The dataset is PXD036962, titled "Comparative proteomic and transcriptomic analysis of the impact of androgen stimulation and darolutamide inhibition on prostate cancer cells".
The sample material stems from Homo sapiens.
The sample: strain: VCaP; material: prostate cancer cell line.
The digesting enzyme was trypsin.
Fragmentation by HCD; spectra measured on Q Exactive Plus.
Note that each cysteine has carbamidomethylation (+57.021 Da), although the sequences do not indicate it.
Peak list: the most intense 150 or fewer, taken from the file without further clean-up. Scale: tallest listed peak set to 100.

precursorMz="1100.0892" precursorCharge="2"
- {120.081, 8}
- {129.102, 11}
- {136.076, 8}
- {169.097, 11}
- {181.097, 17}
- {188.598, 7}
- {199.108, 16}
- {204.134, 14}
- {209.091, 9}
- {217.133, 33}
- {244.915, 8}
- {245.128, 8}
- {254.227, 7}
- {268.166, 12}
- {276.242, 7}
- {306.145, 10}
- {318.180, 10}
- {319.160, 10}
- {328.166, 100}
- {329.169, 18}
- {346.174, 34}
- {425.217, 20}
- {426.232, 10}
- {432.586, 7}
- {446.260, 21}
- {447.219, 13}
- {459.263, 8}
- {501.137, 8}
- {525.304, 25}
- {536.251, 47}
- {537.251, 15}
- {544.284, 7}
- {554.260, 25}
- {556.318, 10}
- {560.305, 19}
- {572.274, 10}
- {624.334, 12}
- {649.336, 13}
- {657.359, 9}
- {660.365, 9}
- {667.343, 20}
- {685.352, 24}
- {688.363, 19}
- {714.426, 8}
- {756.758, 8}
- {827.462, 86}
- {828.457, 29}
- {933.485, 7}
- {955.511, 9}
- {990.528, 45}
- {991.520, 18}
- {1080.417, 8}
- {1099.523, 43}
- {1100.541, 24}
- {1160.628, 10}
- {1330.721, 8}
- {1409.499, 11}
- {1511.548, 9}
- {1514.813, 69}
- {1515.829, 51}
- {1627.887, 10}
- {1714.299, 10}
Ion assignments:
  204.134 y2
  319.160 y3
  447.219 y4
  560.305 y5
  827.462 y8
  990.528 y9
  1160.628 y11
  1330.721 y13
  1514.813 y15
  1627.887 y16
  572.274 b5
  685.352 b6
  129.102 y1-H2O
  657.359 y13-NH3^2
  209.091 b2-H2O
  306.145 b3-H2O
  554.260 b5-H2O
  667.343 b6-H2O
  199.108 a2
  169.097 internal PA
  217.133 internal PF-CO
  245.128 internal PF
  268.166 internal PAV
  328.166 internal PFT-H2O
  346.174 internal PFT
  426.232 internal PSGLA
  459.263 internal PFTL
  525.304 internal PSGLAV
  624.334 internal PAVLQD
  120.081 Imm-F
  136.076 Imm-Y
  329.169 internal PFT-H2O M+1
  1515.829 y15 M+1
First choice: EPPFTLPSGLAVYPAVLQDGK
P(correct): 0.99
Not ruled out: none
Monoisotopic mass: 2198.1623 Da | Mass error: +0.7 ppm | Share of listed intensity explained: 65% | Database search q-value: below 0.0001 | Source protein: Protein-associating with the carboxyl-terminal domain of ezrin (SCYL3, Q8IZE3) | Position in protein: 15-35 | Species: Homo sapiens